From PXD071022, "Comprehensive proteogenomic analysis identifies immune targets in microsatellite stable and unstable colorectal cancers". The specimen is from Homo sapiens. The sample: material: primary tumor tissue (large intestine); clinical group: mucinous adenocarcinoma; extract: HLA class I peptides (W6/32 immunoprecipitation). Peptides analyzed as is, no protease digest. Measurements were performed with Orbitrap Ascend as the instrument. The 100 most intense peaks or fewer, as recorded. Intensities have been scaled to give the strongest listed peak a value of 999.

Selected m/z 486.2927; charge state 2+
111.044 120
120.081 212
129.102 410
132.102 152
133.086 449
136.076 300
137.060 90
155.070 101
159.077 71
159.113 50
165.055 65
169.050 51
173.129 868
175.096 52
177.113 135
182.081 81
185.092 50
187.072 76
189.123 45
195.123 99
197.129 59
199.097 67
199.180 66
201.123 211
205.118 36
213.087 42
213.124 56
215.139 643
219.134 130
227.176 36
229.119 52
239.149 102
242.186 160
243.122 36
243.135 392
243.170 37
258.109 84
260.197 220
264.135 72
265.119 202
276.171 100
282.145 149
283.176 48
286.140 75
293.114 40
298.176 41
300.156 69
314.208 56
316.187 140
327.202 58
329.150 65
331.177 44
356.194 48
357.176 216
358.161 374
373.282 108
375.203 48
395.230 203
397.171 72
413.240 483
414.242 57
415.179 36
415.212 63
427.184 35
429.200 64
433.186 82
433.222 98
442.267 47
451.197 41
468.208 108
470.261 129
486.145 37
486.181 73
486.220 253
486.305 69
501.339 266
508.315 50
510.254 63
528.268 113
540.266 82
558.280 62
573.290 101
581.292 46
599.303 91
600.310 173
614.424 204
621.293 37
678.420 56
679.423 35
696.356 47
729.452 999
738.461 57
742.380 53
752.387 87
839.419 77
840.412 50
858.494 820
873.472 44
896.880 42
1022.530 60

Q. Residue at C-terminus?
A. L/I = leucine or isoleucine.

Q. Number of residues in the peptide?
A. Residue count: 9.

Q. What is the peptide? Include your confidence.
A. IEDLGALKI (confidence 95%)

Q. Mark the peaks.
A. [(729.452, "y7"), (858.494, "y8"), (215.139, "a2"), (243.135, "b2"), (358.161, "b3"), (501.339, "y5"), (260.197, "y2"), (357.176, "internal DLGA"), (614.424, "y6"), (242.186, "y2-H2O"), (132.102, "y1"), (528.268, "b5"), (373.282, "y3"), (599.303, "b6"), (286.140, "internal DLG"), (510.254, "b5-H2O"), (581.292, "b6-H2O"), (243.170, "y2-NH3")]

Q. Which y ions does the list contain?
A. y1, y2, y3, y5, y6, y7 and y8.

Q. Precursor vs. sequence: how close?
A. Calculated m/z 486.2922 implies an error of +1.0 ppm.

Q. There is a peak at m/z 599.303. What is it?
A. m/z 599.303 is assigned as b6, that is, the first 6 residues (IEDLGA), charge 1+.